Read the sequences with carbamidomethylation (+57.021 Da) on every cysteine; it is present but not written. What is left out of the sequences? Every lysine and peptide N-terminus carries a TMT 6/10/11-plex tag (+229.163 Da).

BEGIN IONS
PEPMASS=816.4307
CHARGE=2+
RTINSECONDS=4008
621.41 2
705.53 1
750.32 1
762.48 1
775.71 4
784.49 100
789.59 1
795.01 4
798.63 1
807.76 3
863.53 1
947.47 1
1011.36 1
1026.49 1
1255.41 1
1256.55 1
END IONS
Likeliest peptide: M[Oxidation]TQYLENMK
Confidence: 0.90
Modifications: oxidation on M1 | Molecular formula: C65[13C]8H120N14[15N]2O21S2 | Calculated monoisotopic mass: 1630.8464 Da | Mass error: +0.2 ppm | Intensity explained: 2% | Bond coverage: 1 of 8 | Protein: NADH-cytochrome b5 reductase 2 (CYB5R2, Q6BCY4) | Protein positions: 102-110 | Protein's organism: Homo sapiens | Measured neutral mass: 1630.847 Da | Order not shown by the fragments: M1-E6, N7-K9
Identified fragments: y3 (621.41)

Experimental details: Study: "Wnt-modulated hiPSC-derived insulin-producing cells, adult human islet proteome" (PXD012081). Derived from Homo sapiens. Sample details: run type: fraction series; material: hiPSC-derived pancreatic endocrine cells and adult pancreatic islets (mixed in TMT pool); extract: basic pH reversed-phase peptide fraction. Digestion: trypsin. The fragmentation method was CID, and the measurements were made on Orbitrap Fusion. Fragment masses are of low resolution, good to about 0.5 m/z.